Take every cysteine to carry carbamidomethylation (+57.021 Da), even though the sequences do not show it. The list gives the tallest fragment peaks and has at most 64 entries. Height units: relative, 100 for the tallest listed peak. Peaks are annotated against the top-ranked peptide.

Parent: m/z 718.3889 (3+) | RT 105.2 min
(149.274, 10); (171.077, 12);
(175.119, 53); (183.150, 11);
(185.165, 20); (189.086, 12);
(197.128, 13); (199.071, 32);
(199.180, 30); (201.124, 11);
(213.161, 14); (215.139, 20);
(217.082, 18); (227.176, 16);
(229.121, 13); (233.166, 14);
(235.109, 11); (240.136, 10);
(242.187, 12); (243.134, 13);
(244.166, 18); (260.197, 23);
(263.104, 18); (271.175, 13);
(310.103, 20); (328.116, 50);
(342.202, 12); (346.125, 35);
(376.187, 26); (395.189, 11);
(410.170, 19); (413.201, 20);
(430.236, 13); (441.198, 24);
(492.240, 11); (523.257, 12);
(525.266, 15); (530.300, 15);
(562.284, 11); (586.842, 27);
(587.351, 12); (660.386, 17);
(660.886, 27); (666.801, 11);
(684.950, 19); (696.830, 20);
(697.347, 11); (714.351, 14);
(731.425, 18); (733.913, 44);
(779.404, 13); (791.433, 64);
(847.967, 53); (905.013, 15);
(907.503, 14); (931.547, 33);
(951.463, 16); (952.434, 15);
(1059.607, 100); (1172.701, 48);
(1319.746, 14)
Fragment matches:
260.197: y(2) +LK
731.425: y(6)
931.547: y(8) +SL
1059.607: y(10) +GA
530.300: y(10)++
1172.701: y(11) +L
586.842: y(11)++
1319.746: y(12) +F
660.386: y(12)++
733.913: y(13)++ +F
791.433: y(14)++ +D
847.967: y(15)++ +I
217.082: b(2) +ES
346.125: b(3) +E
242.187: y(2)-H2O
199.071: b(2)-H2O
328.116: b(3)-H2O
441.198: b(4)-H2O
189.086: a(2)
185.165: int(VL-CO)
199.180: int(II-CO)
201.124: int(SL)
213.161: int(VL)
215.139: int(EI-CO)
227.176: int(II)
229.121: int(ID)
235.109: int(DF-CO)
243.134: int(EI)
263.104: int(DF)
342.202: int(IID)
376.187: int(IDF)
410.170: int(DFF)
523.257: int(IDFF)
660.886: y(12)++ 13C
Peptide matches:
1) ESEIIDFFLGASLKDEVLK (0.99)
Formula: C99H157N21O32
Explained intensity: 69%
Backbone bonds with an ion: 11 of 18
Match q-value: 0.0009
Order taken from the database: E1-S2, G10-A11, S12-L13, K14-V17, L18-K19

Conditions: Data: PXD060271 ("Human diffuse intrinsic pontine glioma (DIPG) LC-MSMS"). Material from Homo sapiens was analysed. The study examines how H3.3K27M oncohistones drive CREB5/ID1 expression to sustain stem-like states in diffuse intrinsic pontine glioma (DIPG) cells, and how CREB5 works with the chromatin remodeler BRG1. This dataset is an anti-Flag immunoprecipitation mass spectrometry experiment in DIPG cells, comparing a Flag-tagged bait with an empty vector control. Sample details: material: cells; extract: anti-Flag immunoprecipitation. Protease for the digest: trypsin. Run on Q Exactive HF, fragmented with HCD.